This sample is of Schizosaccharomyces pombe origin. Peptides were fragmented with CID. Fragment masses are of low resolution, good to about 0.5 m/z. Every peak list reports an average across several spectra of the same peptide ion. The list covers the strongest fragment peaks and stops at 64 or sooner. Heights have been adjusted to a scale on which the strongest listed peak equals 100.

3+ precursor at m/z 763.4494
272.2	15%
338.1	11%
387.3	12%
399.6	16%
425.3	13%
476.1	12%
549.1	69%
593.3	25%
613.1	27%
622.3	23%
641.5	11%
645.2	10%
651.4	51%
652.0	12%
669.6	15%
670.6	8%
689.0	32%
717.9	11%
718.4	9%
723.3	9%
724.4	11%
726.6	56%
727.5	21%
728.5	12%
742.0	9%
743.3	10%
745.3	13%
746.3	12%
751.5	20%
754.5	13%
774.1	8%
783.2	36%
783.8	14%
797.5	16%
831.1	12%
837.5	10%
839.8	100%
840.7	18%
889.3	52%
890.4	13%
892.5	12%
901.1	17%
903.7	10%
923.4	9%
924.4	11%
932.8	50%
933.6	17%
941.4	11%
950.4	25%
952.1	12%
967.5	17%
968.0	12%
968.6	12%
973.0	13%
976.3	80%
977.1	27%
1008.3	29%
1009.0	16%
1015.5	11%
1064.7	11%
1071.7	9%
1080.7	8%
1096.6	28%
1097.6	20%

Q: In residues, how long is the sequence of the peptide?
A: It contains 21 residues.

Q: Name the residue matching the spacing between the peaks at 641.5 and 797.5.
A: The gap equals 156.0 and corresponds to arginine (R), which has a residue mass of 156.1.

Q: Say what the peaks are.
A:
338.1 → b3
425.3 → b4
549.1 → y10(2+)
593.3 → b6-18 or y16(3+)
613.1 → y11(2+)
641.5 → y6
651.4 → y18(3+)
669.6 → y12(2+)
689.0 → b13(2+) or y19(3+)
724.4 → b7
726.6 → y13(2+)
783.2 → y14(2+)
797.5 → y7
837.5 → b8
839.8 → y15(2+)
889.3 → y16(2+)
932.8 → y17(2+)
976.3 → y18(2+)
1064.7 → b10
1071.7 → b20(2+)
1096.6 → y10
1097.6 → y10 isotope

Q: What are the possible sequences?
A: Q(pyro)IISSVLLNLKPSDRPGLNLK - very strong, 99%

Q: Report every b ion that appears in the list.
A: b3, b4, b7, b8, b10 and b20.

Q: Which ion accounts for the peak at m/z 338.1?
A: Ion: b3. m/z: 338.1. Corresponds to the first 3 residues (QII), charge 1+.